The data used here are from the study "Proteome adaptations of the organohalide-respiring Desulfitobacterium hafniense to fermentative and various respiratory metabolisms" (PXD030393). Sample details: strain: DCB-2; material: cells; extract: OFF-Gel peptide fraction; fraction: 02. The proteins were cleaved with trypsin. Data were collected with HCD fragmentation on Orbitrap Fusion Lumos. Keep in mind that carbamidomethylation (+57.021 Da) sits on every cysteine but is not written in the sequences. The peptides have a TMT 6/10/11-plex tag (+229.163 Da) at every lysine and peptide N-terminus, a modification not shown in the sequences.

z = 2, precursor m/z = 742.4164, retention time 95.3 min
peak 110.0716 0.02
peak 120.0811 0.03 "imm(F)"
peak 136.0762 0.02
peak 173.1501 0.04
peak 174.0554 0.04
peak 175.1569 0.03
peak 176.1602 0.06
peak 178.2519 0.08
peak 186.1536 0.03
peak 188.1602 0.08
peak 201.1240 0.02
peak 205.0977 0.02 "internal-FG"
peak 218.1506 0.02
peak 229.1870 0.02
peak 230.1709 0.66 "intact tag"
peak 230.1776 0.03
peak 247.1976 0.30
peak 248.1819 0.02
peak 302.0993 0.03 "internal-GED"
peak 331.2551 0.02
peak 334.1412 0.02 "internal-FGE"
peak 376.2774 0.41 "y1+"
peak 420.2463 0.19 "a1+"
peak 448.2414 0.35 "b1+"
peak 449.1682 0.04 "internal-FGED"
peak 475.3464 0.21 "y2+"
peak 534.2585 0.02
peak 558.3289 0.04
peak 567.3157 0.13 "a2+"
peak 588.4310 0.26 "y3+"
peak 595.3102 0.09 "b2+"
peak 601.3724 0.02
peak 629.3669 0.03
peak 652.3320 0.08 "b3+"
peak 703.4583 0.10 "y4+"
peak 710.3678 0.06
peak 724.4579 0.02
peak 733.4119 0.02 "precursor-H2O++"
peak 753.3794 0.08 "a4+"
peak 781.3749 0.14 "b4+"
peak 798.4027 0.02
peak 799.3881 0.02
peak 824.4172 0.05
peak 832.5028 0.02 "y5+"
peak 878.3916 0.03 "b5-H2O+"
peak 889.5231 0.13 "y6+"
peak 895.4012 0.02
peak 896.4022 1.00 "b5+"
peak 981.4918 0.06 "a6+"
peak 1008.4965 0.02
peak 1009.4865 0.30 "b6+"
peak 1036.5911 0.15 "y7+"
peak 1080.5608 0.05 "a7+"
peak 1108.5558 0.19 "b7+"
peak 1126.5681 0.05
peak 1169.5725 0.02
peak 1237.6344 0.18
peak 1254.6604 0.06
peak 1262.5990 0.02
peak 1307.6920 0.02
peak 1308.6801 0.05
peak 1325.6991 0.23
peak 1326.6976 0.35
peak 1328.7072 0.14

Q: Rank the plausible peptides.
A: W[+31.9898]FGEDIVK
How sure: 90%

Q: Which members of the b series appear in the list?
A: b1, b2, b3, b4, b5, b6 and b7.

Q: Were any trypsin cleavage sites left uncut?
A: Zero missed sites.